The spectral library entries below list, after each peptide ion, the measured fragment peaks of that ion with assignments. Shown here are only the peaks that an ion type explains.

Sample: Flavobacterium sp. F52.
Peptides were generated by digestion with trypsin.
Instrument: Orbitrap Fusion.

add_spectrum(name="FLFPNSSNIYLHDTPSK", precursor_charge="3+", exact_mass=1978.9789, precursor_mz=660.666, msms=[(233.166, 18, "a2"), (261.161, 14, "b2"), (331.197, 7, "y3"), (408.229, 5, "b3"), (432.245, 9, "y4"), (524.926, 29, "y14(3+)"), (547.273, 8, "y5"), (573.949, 29, "y15(3+)"), (574.283, 37, "y15(3+) M+1"), (613.294, 5, "internal PNSSNI"), (637.824, 4, "y11(2+)"), (638.322, 5, "y11(2+) M+1"), (681.340, 6, "y12(2+)"), (681.837, 7, "y12(2+) M+1"), (684.329, 18, "y6"), (738.357, 19, "y13(2+)"), (777.875, 6, "y14-H2O(2+)"), (778.377, 11, "y14-NH3(2+)"), (786.883, 100, "y14(2+)"), (797.416, 13, "y7"), (851.413, 4, "y15-H2O(2+)"), (860.417, 42, "y15(2+)"), (860.919, 51, "y15(2+) M+1"), (916.958, 5, "y16(2+)"), (960.475, 8, "y8"), (1073.554, 3, "y9")])
How sure: 0.99

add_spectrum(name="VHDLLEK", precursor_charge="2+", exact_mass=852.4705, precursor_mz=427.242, msms=[(237.136, 12, "b2"), (253.094, 11, "internal HD"), (258.146, 8, "y2-H2O"), (276.157, 10, "y2"), (342.202, 4, "internal DLL"), (352.162, 48, "b3"), (366.177, 24, "internal HDL"), (377.707, 100, "y6(2+)"), (389.237, 14, "y3"), (418.241, 8, "precursor-H2O(2+)"), (437.251, 9, "a4"), (465.245, 37, "b4"), (479.261, 35, "internal HDLL"), (502.324, 28, "y4"), (578.327, 22, "b5"), (617.349, 78, "y5"), (707.368, 8, "b6"), (754.408, 32, "y6")])
How sure: 0.99

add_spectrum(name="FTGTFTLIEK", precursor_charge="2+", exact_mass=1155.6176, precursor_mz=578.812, msms=[(569.813, 25, "precursor-H2O(2+)"), (570.321, 35, "precursor-H2O(2+) M+1"), (603.374, 30, "y5"), (750.437, 25, "y6"), (851.481, 18, "y7"), (908.506, 100, "y8"), (1009.553, 42, "y9")])
How sure: 0.99